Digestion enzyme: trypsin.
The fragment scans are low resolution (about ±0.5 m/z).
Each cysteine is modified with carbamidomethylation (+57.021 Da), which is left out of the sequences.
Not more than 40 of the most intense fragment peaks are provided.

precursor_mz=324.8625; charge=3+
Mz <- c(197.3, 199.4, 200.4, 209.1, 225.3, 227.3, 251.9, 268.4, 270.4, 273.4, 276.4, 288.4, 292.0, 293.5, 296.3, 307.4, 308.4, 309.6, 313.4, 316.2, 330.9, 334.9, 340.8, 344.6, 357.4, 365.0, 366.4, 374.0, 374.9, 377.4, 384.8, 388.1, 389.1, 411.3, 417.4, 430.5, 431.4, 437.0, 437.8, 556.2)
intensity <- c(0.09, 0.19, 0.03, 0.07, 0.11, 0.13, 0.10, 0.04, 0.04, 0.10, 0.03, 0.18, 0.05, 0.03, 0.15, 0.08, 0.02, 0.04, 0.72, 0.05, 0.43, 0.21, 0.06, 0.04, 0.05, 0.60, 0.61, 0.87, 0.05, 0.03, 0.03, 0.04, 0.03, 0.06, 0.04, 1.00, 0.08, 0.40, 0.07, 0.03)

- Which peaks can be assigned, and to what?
  227.3	b2 or b4-H2O²⁺
251.9	y5²⁺
374.0	y7²⁺
430.5	y8²⁺

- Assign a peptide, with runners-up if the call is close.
  ILEDGAVKK (probable, 85%)

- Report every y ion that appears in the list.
  y5, y7 and y8.

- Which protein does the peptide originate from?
  Uncharacterized protein (CGI_10008413, K1QQK0), residues 95 to 103.

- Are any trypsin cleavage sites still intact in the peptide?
  Number missed: 1, directly after K8.

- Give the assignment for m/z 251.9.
  The signal at m/z 251.9 corresponds to y5²⁺, namely the last 5 residues (GAVKK), charge 2+.